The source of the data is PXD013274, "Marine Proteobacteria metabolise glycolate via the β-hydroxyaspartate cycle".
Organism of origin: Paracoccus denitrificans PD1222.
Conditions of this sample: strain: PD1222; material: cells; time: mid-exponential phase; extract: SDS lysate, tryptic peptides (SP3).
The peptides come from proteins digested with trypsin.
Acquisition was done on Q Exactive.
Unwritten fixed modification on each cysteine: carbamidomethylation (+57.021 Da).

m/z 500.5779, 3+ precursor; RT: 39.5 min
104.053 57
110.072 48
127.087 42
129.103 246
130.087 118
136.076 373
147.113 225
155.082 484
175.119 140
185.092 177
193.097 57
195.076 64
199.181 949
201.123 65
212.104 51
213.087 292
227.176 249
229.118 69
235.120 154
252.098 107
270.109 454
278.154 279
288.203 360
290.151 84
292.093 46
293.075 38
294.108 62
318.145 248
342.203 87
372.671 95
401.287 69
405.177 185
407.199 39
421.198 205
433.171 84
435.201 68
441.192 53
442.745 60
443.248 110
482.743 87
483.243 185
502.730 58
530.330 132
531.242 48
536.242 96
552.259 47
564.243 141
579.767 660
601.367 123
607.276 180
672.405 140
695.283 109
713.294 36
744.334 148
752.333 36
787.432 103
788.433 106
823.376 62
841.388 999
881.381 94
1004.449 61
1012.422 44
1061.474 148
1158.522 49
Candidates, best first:
#1 ILDPGYPHAEEMK	very high, 99%
Elemental formula: C67H102N16O21S | Monoisotopic mass: 1498.7126 Da | Explained intensity: 75% | Cleavages seen: 11 of 12 | Taxon: Paracoccus denitrificans | Order not fixed by the main ion series: none
Annotated peaks:
104.053 immonium M
110.072 immonium H
127.087 internal-PG-CO
129.103 y(1)-H2O
130.087 y(1)-NH3
136.076 immonium Y
147.113 y(1)
155.082 internal-PG
185.092 internal-DP-CO
199.181 a(2)
201.123 internal-LD-CO
213.087 internal-DP
227.176 b(2)
229.118 internal-LD
235.120 internal-PH
270.109 internal-DPG
278.154 y(2)
318.145 internal-PGY
342.203 b(3)
372.671 y(6) 2+
407.199 y(3)
421.198 y(7) 2+
433.171 internal-DPGY
435.201 internal-PHAE
502.730 y(8) 2+
531.242 y(9) 2+
536.242 y(4)
552.259 internal-PGYPH
564.243 internal-PHAEE
579.767 y(10) 2+
607.276 y(5)
695.283 internal-PHAEEM
744.334 y(6)
823.376 y(7)-H2O
841.388 y(7)
1004.449 y(8)
1061.474 y(9)
1158.522 y(10)
Likely interfering peptide: NPDAAELIR (2+), giving y(1) 175.119, b(2) 212.104, y(2) 288.203, y(3) 401.287, y(4) 530.330, y(5) 601.367, y(6) 672.405, y(7) 787.432